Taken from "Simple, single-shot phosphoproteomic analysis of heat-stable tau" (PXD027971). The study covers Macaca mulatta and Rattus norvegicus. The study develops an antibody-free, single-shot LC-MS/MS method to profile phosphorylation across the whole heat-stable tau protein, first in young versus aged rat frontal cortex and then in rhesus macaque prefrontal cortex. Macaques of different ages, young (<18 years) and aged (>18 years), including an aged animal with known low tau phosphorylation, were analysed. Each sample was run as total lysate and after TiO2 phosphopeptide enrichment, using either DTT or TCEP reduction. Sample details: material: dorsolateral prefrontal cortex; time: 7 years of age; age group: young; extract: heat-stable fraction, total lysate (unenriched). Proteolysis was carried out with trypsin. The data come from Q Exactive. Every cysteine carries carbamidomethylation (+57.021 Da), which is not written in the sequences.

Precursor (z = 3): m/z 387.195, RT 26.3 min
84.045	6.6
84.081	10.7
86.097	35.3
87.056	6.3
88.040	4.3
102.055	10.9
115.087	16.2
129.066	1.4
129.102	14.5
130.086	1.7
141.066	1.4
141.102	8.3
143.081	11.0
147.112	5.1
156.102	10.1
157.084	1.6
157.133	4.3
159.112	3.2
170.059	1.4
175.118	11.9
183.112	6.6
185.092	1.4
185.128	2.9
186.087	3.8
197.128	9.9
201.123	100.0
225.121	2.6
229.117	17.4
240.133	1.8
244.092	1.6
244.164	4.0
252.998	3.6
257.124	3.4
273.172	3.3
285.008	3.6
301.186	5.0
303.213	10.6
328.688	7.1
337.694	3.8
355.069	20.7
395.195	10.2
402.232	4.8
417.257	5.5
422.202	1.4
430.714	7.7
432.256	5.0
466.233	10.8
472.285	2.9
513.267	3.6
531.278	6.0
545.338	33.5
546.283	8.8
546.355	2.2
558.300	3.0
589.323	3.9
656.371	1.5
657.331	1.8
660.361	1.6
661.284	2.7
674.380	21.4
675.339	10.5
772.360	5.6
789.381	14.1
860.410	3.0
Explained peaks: 147.112 = y1, 303.213 = y2, 417.257 = y3, 675.339 = y5, 789.381 = y6, 395.195 = y6(2+), 430.714 = y7(2+), 466.233 = y8(2+), 229.117 = b2, 129.102 = y1-H2O, 130.086 = y1-NH3, 657.331 = y5-H2O, 772.360 = y6-NH3, 422.202 = y7-NH3(2+), 88.040 = a1, 201.123 = a2, 115.087 = int AA-CO, 143.081 = int AA, 157.133 = int IA-CO, 185.128 = int IA, 186.087 = int AN, 244.092 = int NE, 257.124 = int AAN, 84.045 = imm. E-H2O, 84.081 = imm. K-NH3, 86.097 = imm. L/I, 87.056 = imm. N, 102.055 = imm. E
Peptide call: DIAANEENRK [99%]
Modifications: none; Backbone bonds with an ion: 7 of 9; Measured neutral mass: 1158.563 Da; Order not shown by the fragments: D1-I2